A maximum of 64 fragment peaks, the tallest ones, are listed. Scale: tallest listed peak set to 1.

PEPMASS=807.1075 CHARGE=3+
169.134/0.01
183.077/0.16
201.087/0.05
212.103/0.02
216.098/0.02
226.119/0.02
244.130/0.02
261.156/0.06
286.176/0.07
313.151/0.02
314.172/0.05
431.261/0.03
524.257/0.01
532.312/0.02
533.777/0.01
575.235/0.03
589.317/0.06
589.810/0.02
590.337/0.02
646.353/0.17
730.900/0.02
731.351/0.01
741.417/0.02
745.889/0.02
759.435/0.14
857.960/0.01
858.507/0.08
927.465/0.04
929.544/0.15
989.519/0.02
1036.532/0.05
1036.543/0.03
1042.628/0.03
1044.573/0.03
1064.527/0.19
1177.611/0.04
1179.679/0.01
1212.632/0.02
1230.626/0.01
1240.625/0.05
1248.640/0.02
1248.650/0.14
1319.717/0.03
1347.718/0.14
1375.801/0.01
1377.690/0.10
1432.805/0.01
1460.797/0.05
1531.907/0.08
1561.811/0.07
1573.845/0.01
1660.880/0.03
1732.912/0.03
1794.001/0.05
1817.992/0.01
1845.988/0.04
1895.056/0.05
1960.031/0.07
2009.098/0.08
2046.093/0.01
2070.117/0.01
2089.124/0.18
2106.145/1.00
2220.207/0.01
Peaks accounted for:
261.156	y2 +NK
431.261	y4 +GL
532.312	y5 +T
646.353	y7 +GG
759.435	y8 +I
858.507	y9 +V
929.544	y10 +A
1042.628	y11 +I
1179.679	y12 +H
1375.801	y14 +PV
1531.907	y15 +R
1794.001	y17 +FD
1895.056	y18 +T
2009.098	y19 +N
2106.145	y20 +P
201.087	b2 +[Acetyl]-SA
314.172	b3 +L
1240.625	b11
1377.690	b12 +H
745.889	b13(2+) +I
1561.811	b14 +A
1660.880	b15 +V
2046.093	b20
244.130	y2-NH3
741.417	y8-H2O
2089.124	y20-NH3
1044.573	y20-H2O(2+)
183.077	b2-H2O
286.176	a3
1212.632	a11
212.103	internal-PN
216.098	internal-NT
313.151	internal-PNT
731.351	internal-PNTFDR
Call: [Acetyl]-SALPNTFDRPVHIAVIGGTGLNK (very high)
Modifications: acetylation on the N-terminus; Formula: C108H175N31O32; Precursor error: -0.5 ppm; Intensity explained: 71%; Backbone bonds with an ion: 17 of 22; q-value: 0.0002; Protein's organism: Verticillium dahliae; Observed mass: 2418.301 Da

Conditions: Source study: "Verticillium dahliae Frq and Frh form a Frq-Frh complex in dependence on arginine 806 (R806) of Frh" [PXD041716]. Species of origin: Verticillium dahliae JR2. Sample conditions: strain: JR2; material: mycelium; medium: simulated xylem medium; time: 2 days; extract: GFP pull-down eluate. The protease used was trypsin. Note that the instrument was Q Exactive HF. Peaks come from MaxQuant's processed lists, in which most multiply charged fragments are given as 1+.